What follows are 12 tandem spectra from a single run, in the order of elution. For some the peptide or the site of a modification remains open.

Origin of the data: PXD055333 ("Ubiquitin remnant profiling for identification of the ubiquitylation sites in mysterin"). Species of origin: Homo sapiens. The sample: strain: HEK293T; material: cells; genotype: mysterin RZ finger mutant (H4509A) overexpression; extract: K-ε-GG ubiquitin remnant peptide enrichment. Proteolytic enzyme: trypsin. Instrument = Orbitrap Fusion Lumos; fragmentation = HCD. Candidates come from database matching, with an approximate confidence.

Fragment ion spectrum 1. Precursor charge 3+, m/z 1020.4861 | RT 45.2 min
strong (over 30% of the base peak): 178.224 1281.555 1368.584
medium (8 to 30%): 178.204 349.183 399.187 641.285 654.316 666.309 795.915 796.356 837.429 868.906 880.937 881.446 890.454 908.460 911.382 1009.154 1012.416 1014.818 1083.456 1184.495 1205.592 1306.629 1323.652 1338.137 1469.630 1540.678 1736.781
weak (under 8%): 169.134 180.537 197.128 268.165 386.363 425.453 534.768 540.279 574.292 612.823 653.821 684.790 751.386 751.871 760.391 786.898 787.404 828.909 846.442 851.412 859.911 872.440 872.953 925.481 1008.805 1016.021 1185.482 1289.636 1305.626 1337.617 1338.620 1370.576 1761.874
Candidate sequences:
- QEKPAEK[+114.0429]PAETPVATSPTATDSTSGDSSR (90%)
Calculated monoisotopic mass: 3058.4327 Da
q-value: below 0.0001
Measured neutral mass: 3058.436 Da
Peak annotations: 169.134 is int(PV-CO), 197.128 is int(PV), 268.165 is int(PVA), 349.183 is y3, 399.187 is int(PAET), 540.279 is int(PAEK[+114.0429]), 641.285 is y13^2+, 653.821 is b11-NH3^2+, 666.309 is b6-NH3, 684.790 is y14^2+, 751.386 is b13-H2O^2+, 751.871 is b13-NH3^2+, 760.391 is b13^2+, 786.898 is b14-H2O^2+, 787.404 is b14-NH3^2+, 795.915 is b14^2+, 796.356 is y8, 837.429 is b15-H2O^2+, 846.442 is b15^2+, 859.911 is y18-H2O^2+, 868.906 is y18^2+, 880.937 is b16-H2O^2+, 881.446 is b16-NH3^2+, 908.460 is b7-NH3, 911.382 is y9, 925.481 is b7, 1012.416 is y10, 1014.818 is precursor-NH3^3+, 1016.021 is b19-NH3^2+, 1083.456 is y11, 1184.495 is y12, 1205.592 is b10-NH3, 1281.555 is y13, 1289.636 is b25-H2O^2+, 1305.626 is b11-H2O, 1306.629 is b11-NH3, 1323.652 is b11, 1337.617 is y26^2+, 1368.584 is y14, 1469.630 is y15, 1540.678 is y16, 1736.781 is y18, 1761.874 is b16-NH3

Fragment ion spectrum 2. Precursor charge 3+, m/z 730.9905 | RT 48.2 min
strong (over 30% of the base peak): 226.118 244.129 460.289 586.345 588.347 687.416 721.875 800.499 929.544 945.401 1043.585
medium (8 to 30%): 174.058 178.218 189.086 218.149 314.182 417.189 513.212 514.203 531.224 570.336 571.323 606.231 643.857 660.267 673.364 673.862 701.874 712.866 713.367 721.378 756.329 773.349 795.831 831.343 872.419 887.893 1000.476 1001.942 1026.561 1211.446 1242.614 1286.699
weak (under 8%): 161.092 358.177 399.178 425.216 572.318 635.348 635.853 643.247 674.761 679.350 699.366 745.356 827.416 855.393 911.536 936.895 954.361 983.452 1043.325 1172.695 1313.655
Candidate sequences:
- STIDLAK[+114.0429]HPC[+57.0215]NASMEC[+57.0215]DK (85%)
Calculated monoisotopic mass: 2189.9504 Da
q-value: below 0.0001
Measured neutral mass: 2189.950 Da
Peak annotations: 161.092 is a2, 189.086 is b2, 244.129 is y2-H2O, 606.231 is y10^2+, 674.761 is y11^2+, 795.831 is y12^2+, 831.343 is y13^2+, 887.893 is y14^2+, 936.895 is y15-NH3^2+, 945.401 is y15^2+, 954.361 is y8, 1001.942 is y16^2+, 1211.446 is y10

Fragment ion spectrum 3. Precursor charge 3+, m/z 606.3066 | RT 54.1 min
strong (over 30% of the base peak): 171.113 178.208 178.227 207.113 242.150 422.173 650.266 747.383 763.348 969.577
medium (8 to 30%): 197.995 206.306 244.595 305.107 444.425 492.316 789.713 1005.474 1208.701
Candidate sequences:
- VAASIGNAQK[+114.0429]LPMC[+57.0215]DK (90%)
Calculated monoisotopic mass: 1815.8971 Da
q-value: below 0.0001
Measured neutral mass: 1815.898 Da
Peak annotations: 171.113 is b2, 242.150 is b3, 422.173 is y3, 650.266 is y5, 763.348 is y6, 1005.474 is y7

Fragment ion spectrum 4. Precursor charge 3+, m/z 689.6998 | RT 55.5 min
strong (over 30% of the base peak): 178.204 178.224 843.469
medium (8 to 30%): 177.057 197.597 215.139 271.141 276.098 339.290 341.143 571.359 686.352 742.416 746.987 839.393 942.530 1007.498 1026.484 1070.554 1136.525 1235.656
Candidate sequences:
- SK[+114.0429]VEQPQDVVTGNPTVVR (90%)
Calculated monoisotopic mass: 2066.0756 Da
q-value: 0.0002
Measured neutral mass: 2066.078 Da
Peak annotations: 341.143 is int(PQD), 571.359 is y5, 686.352 is b5, 742.416 is y7, 839.393 is b15-NH3^2+, 843.469 is y8, 942.530 is y9, 1026.484 is b8

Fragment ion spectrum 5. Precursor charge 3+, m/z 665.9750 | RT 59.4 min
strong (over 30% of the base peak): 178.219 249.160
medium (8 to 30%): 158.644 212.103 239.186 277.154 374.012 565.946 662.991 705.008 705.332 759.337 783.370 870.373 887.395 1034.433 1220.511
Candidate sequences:
- LYQEK[+114.0429]DAFQEEYYR (90%)
Calculated monoisotopic mass: 1994.9010 Da
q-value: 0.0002
Measured neutral mass: 1994.903 Da
Peak annotations: 249.160 is a2, 277.154 is b2, 759.337 is y5, 870.373 is y6-NH3, 887.395 is y6, 1220.511 is y9

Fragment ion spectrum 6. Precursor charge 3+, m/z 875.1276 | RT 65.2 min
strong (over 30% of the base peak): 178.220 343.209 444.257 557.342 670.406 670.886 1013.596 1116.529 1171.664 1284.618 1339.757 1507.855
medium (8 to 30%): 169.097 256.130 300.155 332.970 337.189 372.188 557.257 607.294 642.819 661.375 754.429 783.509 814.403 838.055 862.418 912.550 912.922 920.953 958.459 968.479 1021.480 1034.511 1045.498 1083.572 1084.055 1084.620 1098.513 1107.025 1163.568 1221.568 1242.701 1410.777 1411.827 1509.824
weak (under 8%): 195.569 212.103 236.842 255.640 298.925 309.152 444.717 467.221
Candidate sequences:
- GDKADK[+114.0429]ASASAPAPASATEILLTPAR (85%)
- GDK[+114.0429]ADKASASAPAPASATEILLTPAR (15%)
Too few site-determining ions to place the modification firmly.
Calculated monoisotopic mass: 2622.3613 Da
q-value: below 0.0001
Measured neutral mass: 2622.361 Da
Peak annotations (best match): 169.097 is int(AP), 256.130 is int(SAP), 337.189 is int(APAP), 343.209 is y3, 372.188 is b4, 444.257 is y4, 557.257 is int(PASATE), 557.342 is y5, 607.294 is b12^2+, 642.819 is b13^2+, 661.375 is y13-H2O^2+, 754.429 is y15^2+, 783.509 is y7, 912.550 is y8, 958.459 is b9, 968.479 is b20-H2O^2+, 1013.596 is y9, 1045.498 is b10, 1098.513 is b11-H2O, 1116.529 is b11, 1171.664 is y11, 1242.701 is y12, 1284.618 is b13, 1339.757 is y13, 1507.855 is y15

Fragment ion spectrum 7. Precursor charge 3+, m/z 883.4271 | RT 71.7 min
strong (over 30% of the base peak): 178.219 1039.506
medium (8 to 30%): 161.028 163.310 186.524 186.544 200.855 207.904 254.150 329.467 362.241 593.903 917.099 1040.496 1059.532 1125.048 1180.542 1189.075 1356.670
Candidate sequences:
- ATVEC[+57.0215]VK[+114.0429]DQFGFINYEVGDSKK (60%)
Measured neutral mass: 2647.259 Da
Peak annotations: 254.150 is b3-H2O, 362.241 is y3, 1039.506 is y9, 1180.542 is y19-NH3^2+, 1189.075 is y19^2+, 1356.670 is y12

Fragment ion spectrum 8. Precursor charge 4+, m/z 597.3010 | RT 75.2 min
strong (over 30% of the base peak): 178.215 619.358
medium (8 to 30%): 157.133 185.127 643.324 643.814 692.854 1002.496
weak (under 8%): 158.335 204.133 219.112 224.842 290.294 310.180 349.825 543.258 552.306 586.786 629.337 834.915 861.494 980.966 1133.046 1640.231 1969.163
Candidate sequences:
- ALLQEFDNAVLSK[+114.0429]ENHMQGK (85%)
Calculated monoisotopic mass: 2385.1747 Da
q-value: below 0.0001
Measured neutral mass: 2385.175 Da
Peak annotations: 157.133 is a2, 185.127 is b2, 204.133 is y2, 543.258 is y8^2+, 586.786 is y9^2+, 643.324 is y10^2+, 692.854 is y11^2+, 980.966 is y16^2+, 1002.496 is b9

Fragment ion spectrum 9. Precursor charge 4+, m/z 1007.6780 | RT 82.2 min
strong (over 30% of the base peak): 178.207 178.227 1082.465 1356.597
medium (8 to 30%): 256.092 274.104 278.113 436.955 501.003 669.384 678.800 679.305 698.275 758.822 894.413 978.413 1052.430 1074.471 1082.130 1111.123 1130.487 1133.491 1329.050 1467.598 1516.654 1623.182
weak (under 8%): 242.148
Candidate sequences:
- DGTFNYSPDVYC[+57.0215]TK[+114.0429]YDEATGLC[+57.0215]PEGDEC[+57.0215]PFLHR (90%)
Calculated monoisotopic mass: 4026.6771 Da
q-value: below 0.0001
Measured neutral mass: 4026.683 Da
Peak annotations: 256.092 is b3-H2O, 274.104 is b3, 669.384 is y5, 678.800 is y11^2+, 679.305 is y11^2+ isotope, 698.275 is b6, 758.822 is y12^2+, 894.413 is y15^2+, 1130.487 is y9, 1133.491 is y19^2+, 1356.597 is y11, 1516.654 is y12

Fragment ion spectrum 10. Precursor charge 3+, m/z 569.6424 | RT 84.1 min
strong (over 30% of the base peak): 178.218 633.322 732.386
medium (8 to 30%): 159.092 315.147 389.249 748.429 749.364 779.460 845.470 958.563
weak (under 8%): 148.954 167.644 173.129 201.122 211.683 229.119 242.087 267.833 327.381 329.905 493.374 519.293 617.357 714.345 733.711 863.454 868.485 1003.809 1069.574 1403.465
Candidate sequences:
- LSSFWQLIVDEK[+114.0429]K (90%)
- LSSFWQLIVDEKK[+114.0429] (5%)
Too few site-determining ions to place the modification firmly.
Calculated monoisotopic mass: 1705.9039 Da
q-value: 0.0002
Measured neutral mass: 1705.905 Da
Peak annotations (best match): 159.092 is Imm-W, 173.129 is a2, 201.122 is b2, 389.249 is y2, 633.322 is y4, 732.386 is y5, 749.364 is b6, 845.470 is y6, 958.563 is y7, 1069.574 is y8-NH3

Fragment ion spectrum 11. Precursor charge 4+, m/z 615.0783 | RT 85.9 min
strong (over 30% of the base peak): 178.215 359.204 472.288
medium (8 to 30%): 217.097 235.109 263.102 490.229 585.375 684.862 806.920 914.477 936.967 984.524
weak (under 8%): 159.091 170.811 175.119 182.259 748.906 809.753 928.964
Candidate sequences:
- FDVQLK[+114.0429]DLEKWQNNLLPSR (80%)
- FDVQLKDLEK[+114.0429]WQNNLLPSR (10%)
Too few site-determining ions to place the modification firmly.
Measured neutral mass: 2456.284 Da
Peak annotations (best match): 159.091 is Imm-W, 175.119 is y1, 235.109 is a2, 263.102 is b2, 359.204 is y3, 472.288 is y4, 490.229 is b4, 585.375 is y5, 806.920 is y13^2+, 936.967 is b14^2+, 984.524 is y15^2+

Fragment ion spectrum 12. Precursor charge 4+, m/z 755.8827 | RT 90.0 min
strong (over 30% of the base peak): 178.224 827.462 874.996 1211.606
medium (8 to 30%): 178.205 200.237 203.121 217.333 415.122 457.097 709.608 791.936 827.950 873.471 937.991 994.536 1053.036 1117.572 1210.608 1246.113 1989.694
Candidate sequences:
- VMIDAASTEDLEYLMHAKQQLVTTAK[+114.0429] (35%)
- VMIDAASTEDLEYLMHAK[+114.0429]QQLVTTAK (25%)
Too few site-determining ions to place the modification firmly.
Measured neutral mass: 3019.502 Da
Peak annotations (best match): 203.121 is a2, 791.936 is y13^2+, 873.471 is y14^2+, 937.991 is y15^2+, 994.536 is y16^2+, 1210.608 is y20^2+, 1246.113 is y21^2+